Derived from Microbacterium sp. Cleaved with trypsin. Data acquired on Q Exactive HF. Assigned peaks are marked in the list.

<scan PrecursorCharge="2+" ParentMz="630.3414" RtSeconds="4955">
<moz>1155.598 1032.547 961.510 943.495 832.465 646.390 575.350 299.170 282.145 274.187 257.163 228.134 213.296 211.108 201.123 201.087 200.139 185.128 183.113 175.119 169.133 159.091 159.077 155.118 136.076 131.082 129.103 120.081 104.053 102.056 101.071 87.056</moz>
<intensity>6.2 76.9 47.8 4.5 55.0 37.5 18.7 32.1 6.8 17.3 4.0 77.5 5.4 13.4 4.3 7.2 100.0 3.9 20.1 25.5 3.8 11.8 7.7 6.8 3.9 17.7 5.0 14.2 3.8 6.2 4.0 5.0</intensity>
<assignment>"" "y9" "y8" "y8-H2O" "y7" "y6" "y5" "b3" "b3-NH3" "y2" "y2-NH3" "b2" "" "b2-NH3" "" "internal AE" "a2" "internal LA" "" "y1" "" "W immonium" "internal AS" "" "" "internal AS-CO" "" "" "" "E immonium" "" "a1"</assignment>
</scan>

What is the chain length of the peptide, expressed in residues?
11 residues.

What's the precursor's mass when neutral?
That works out to 1258.668 Da: (m/z − 1.00728) × 2.

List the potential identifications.
NLAEWASTIVR - almost certain, 99%

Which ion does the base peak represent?
Identity of m/z 200.139: a2 - the first 2 residues (NL), charge 1+, minus CO.

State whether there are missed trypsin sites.
Zero.

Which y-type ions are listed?
y1, y2, y5, y6, y7, y8 and y9.

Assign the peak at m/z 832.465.
At m/z 832.465 the ion is y7, which denotes the last 7 residues (WASTIVR), charge 1+.